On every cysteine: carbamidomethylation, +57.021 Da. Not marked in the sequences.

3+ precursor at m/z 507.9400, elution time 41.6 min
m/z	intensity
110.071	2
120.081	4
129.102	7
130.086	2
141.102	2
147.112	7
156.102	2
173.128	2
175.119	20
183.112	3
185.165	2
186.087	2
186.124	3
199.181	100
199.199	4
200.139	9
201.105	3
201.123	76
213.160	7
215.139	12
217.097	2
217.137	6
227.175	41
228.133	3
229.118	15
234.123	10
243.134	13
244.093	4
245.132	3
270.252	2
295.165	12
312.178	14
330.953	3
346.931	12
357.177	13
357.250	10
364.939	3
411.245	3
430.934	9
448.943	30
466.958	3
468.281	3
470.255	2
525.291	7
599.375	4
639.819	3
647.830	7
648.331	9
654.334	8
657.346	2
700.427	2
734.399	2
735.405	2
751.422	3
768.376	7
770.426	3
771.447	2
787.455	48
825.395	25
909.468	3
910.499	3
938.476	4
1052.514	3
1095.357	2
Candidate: LLLEN[+0.9840]LGNENVHR
How sure: 0.60
Lower-ranked matches: LLLENLGNENVHR as its M+1 isotope - 0.40
Precursor neutral mass: 1520.798 Da
Peak annotations (top candidate): immonium H = 110.071; y1 = 175.119; a2 = 199.181; b2 = 227.175; y2 = 312.178; y3 = 411.245; y4 = 525.291; y11-NH3 2+ = 639.819; y11 2+ = 648.331; y5 = 654.334; y6 = 768.376; y7 = 825.395; y8 = 938.476

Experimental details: Sampled organism(s): Homo sapiens. Fragmentation: HCD.